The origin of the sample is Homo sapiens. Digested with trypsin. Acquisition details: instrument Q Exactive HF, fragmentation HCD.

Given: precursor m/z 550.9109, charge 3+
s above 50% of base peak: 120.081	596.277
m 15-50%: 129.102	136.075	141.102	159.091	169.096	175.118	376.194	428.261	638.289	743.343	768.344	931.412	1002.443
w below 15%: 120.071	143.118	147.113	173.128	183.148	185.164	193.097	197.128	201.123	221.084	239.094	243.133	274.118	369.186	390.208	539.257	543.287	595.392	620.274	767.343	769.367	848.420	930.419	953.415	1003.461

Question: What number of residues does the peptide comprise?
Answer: A total of 13 residues.

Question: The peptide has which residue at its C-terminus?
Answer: Arginine, symbol R.

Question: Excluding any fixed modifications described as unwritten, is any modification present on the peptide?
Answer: Negative.

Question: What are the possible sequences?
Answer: ISWYDNEFGYSNR, probability 99%

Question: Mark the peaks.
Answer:
imm. F 120.081
imm. Y 136.075
imm. W 159.091
a2 173.128
y1 175.118
b2 201.123
internal SW 274.118
y3 376.194
y4 539.257
y5 596.277
y6 743.343

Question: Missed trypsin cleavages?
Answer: No missed sites.

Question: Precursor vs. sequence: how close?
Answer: The theoretical value, m/z 550.9110, yields a relative error of -0.1 ppm.

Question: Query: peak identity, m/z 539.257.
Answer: m/z 539.257 = y4; the last 4 residues (YSNR), charge 1+.

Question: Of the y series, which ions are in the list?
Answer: y1, y3, y4, y5 and y6.